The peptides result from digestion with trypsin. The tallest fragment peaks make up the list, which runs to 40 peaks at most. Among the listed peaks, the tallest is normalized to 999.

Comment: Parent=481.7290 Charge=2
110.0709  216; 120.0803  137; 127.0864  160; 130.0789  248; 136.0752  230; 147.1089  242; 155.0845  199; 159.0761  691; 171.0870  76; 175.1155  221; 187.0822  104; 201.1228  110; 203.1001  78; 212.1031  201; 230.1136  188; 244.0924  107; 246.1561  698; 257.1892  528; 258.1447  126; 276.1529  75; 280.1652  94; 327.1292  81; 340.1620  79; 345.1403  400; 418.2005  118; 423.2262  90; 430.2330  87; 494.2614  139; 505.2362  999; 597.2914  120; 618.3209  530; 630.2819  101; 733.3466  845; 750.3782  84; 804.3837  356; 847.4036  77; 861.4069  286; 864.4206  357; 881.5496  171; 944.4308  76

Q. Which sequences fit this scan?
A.
  TGADISGDAR [secure]

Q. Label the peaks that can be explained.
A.
ion	m/z
b2	159.0761
internal IS	201.1228
b3-H2O	212.1031
b3	230.1136
internal GAD	244.0924
y2	246.1561
internal ISG	258.1447
b4-H2O	327.1292
b4	345.1403
y4	418.2005
y5	505.2362
y6	618.3209
y7	733.3466
y8	804.3837
y9	861.4069

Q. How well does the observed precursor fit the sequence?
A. m/z calculated: 481.7305. Resulting error: -3.2 ppm.

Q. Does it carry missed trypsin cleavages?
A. None present.